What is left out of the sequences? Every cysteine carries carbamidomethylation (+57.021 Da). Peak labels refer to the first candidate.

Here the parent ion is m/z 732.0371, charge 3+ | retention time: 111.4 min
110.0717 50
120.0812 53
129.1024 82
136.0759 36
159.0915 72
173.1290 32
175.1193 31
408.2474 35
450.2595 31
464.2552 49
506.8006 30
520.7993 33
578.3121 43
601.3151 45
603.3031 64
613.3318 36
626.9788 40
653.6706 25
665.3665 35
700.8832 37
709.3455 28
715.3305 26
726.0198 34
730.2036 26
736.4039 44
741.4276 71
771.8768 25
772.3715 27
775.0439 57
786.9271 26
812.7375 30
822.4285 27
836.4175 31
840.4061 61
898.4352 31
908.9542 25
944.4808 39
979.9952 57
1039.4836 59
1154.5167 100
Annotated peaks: Y immonium 136.0759, W immonium 159.0915, y1 175.1193, b7++ 464.2552, b8++ 520.7993, b9++ 578.3121, b5 613.3318, y5 709.3455, b6 741.4276, y8 1039.4836, y9 1154.5167
Top hit: RLDVEKWIDGCLEELYR (0.99)
Modifications: only the fixed ones | Chemical formula: C97H152N26O30S | Calculated monoisotopic mass: 2193.0888 Da | Protein match: Protein phosphatase 1 regulatory subunit 14A (Ppp1r14a, Q91VC7) | Precursor neutral mass: 2193.089 Da | Order taken from the database: R1-E5, G10-L12, E13-Y16

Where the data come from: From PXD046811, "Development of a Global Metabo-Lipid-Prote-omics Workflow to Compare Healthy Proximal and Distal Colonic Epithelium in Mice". The sample is from Mus musculus. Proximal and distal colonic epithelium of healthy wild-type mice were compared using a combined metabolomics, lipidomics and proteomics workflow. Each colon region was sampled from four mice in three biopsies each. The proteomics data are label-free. Conditions of this sample: genotype: wild type; health: healthy. The protein sample was treated with trypsin for digestion. The peptide ions were fragmented by HCD; the mass spectrometer was Q Exactive HF-X.